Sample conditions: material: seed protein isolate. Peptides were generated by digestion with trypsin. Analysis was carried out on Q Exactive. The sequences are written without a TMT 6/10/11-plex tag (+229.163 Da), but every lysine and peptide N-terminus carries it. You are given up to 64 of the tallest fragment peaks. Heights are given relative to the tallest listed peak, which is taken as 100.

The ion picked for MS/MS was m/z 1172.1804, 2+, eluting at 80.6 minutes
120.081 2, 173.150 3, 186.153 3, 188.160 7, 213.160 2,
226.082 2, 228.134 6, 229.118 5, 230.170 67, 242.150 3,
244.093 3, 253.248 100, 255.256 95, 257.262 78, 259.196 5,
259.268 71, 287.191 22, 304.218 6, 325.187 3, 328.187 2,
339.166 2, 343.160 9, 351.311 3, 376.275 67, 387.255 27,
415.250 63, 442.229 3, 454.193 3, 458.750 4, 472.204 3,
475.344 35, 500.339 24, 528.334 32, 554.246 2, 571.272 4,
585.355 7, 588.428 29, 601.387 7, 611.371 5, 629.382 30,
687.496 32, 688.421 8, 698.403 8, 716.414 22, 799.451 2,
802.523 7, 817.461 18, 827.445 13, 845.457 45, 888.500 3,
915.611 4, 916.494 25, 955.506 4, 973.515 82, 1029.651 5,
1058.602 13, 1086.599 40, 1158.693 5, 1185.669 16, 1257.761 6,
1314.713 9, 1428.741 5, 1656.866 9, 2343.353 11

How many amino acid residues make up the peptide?
It contains 18 residues.

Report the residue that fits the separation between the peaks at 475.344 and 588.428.
The residue matching the gap of 113.084 is leucine or isoleucine (L/I), residue mass 113.084.

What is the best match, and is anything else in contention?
{"GQLTSEAGIVENLDVLVK": 0.99}

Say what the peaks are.
ion	m/z
IV internal	213.160
EN-H2O internal	226.082
NL internal	228.134
VE internal	229.118
intact tag	230.170
QL internal	242.150
EN internal	244.093
a1	259.196
b1	287.191
LDV internal	328.187
VEN internal	343.160
y1	376.275
a2	387.255
b2	415.250
NLDV internal	442.229
ENLD internal	472.204
y2	475.344
a3	500.339
b3	528.334
y3	588.428
a4	601.387
b4-H2O	611.371
b4	629.382
y4	687.496
a5	688.421
b5-H2O	698.403
b5	716.414
y5	802.523
a6	817.461
b6-H2O	827.445
b6	845.457
a7	888.500
y6	915.611
b7	916.494
b8-H2O	955.506
b8	973.515
y7	1029.651
a9	1058.602
b9	1086.599
y8	1158.693
b10	1185.669
y9	1257.761
b11	1314.713
b12	1428.741
b14	1656.866
precursor	2343.353

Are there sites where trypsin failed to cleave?
Missed cleavages: none.

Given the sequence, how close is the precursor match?
Calculated m/z 1172.1804 implies an error of 0.0 ppm.

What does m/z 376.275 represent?
m/z 376.275: y1, the last residue (K), charge 1+.

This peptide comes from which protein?
protein disulfide-isomerase (KIW84_064444, A0A9D4WBQ9, Pisum sativum), residues 261 to 278.